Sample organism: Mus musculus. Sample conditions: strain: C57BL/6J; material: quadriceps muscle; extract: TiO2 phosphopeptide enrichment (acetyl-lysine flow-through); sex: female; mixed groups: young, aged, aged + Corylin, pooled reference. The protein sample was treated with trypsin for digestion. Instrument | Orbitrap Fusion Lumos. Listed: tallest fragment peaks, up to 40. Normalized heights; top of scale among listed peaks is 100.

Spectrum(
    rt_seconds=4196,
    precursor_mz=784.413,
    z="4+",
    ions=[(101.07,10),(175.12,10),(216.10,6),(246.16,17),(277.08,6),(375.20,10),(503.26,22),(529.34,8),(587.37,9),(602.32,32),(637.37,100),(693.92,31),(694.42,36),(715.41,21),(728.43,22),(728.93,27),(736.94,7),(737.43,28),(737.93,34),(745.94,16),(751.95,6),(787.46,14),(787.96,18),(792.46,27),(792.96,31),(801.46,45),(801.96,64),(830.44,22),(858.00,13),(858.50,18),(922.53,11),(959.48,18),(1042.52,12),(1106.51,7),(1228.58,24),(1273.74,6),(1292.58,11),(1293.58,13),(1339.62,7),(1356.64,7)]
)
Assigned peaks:
175.12: y1 +R
246.16: y2 +A
375.20: y3 +E
503.26: y4 +Q
602.32: y5 +V
715.41: y6 +I
830.44: y7 +D
959.48: y8 +E
1106.51: y9 +M(+15.99)
1292.58: y11 +GE
529.34: b4 2+
1273.74: b6 +TD
637.37: b6 2+
693.92: b7 2+ +I
737.43: b8 2+ +S
801.46: b9 2+ +Q
858.00: b10 2+ +I
1042.52: y9-CH4SO
1228.58: y11-CH4SO
1356.64: y12-CH4SO
728.43: b8-H2O 2+
792.46: b9-H2O 2+
216.10: int. SQ
277.08: int. EM(+15.99)
101.07: immonium Q
694.42: b7 2+ iso1
728.93: b8-H2O 2+ iso1
737.93: b8 2+ iso1
792.96: b9-H2O 2+ iso1
801.96: b9 2+ iso1
858.50: b10 2+ iso1
1293.58: y11 iso1
Best hit: (+229.16)-K(+229.16)K(+100.02)LETDISQIQGEM(+15.99)EDIVQEAR
ID confidence: 80%